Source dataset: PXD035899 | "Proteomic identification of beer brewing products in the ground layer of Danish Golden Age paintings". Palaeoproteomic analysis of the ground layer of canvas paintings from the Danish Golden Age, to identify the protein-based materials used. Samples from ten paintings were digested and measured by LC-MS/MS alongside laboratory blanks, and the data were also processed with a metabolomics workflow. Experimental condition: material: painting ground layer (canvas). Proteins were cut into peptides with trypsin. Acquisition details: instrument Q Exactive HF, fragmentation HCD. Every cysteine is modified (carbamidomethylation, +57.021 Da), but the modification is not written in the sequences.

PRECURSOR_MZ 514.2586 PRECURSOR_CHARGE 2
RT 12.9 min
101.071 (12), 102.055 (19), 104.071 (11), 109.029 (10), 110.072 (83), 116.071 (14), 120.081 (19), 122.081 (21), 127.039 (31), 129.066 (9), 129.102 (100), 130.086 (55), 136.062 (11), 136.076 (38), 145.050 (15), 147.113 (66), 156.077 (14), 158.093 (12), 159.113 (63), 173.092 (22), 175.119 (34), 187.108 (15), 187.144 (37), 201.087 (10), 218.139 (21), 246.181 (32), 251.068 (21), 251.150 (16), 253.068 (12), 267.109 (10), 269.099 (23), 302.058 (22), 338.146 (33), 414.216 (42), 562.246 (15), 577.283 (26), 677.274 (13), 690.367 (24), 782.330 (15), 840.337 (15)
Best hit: AEHLSDEVK (secure, 99%)
Modifications: none; Formula: C43H70N12O17; Mass error: +4.3 ppm; Matched intensity: 50%; Cleavages seen: 5 of 8; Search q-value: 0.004; From protein: Large ribosomal subunit protein uL3 (RPL3, P14126); Residues whose order the peaks leave open: A1-E2, S5-E7
Fragment annotation:
101.071 (12) ?, 102.055 (19) E immonium, 104.071 (11) ?, 109.029 (10) ?, 110.072 (83) H immonium, 116.071 (14) ?, 120.081 (19) ?, 122.081 (21) ?, 127.039 (31) ?, 129.066 (9) ?, 129.102 (100) y(1)-H2O, 130.086 (55) y(1)-NH3, 136.062 (11) ?, 136.076 (38) ?, 145.050 (15) ?, 147.113 (66) y(1), 156.077 (14) ?, 158.093 (12) ?, 159.113 (63) ?, 173.092 (22) a(2), 175.119 (34) ?, 187.108 (15) ?, 187.144 (37) ?, 201.087 (10) b(2), 218.139 (21) ?, 246.181 (32) y(2), 251.068 (21) ?, 251.150 (16) ?, 253.068 (12) ?, 267.109 (10) ?, 269.099 (23) ?, 302.058 (22) ?, 338.146 (33) b(3), 414.216 (42) y(7)++, 562.246 (15) ?, 577.283 (26) y(5), 677.274 (13) ?, 690.367 (24) y(6), 782.330 (15) b(7), 840.337 (15) ?